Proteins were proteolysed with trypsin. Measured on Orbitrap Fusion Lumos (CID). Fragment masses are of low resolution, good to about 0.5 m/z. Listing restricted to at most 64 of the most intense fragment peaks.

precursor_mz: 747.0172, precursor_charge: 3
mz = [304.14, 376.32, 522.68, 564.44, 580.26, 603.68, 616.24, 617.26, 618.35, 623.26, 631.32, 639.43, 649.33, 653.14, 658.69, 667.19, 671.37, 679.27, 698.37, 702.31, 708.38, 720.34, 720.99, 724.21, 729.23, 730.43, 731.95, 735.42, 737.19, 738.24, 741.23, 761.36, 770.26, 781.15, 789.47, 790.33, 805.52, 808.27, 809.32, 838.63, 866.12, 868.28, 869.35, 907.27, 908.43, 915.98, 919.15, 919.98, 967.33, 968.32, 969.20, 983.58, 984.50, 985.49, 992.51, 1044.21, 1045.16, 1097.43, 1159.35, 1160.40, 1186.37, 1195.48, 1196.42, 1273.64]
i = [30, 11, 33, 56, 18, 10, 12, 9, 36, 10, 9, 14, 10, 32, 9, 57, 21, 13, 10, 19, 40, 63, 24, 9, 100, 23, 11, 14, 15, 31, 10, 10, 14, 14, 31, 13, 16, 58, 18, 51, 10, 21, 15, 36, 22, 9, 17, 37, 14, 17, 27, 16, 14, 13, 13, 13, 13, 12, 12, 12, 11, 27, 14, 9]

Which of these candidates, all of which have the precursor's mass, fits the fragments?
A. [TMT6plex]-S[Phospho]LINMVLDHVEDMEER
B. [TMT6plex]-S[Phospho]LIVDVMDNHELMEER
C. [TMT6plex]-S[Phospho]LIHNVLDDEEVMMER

Pick A, [TMT6plex]-S[Phospho]LINMVLDHVEDMEER. Number of matched b and y ions: 18 for A, 7 for B and 5 for C.

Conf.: 99%
Assigned peaks: 304.14 y2; 679.27 y5; 808.27 y6; 907.27 y7; 522.68 y8 2+; 1159.35 y9; 580.26 y9 2+; 623.26 b3; 737.19 b4; 868.28 b5; 967.33 b6; 1195.48 b8; 781.15 b11 2+; 838.63 b12 2+; 968.32 b14 2+; 639.43 b4-H3PO4; 731.95 b11-H3PO4 2+; 789.47 b12-H3PO4 2+; 667.19 b9 2+ or b10-H3PO4 2+; 741.23 parent-H2O 3+; 809.32 y6 M+1; 869.35 b5 M+1; 908.43 y7 M+1; 1196.42 b8 M+1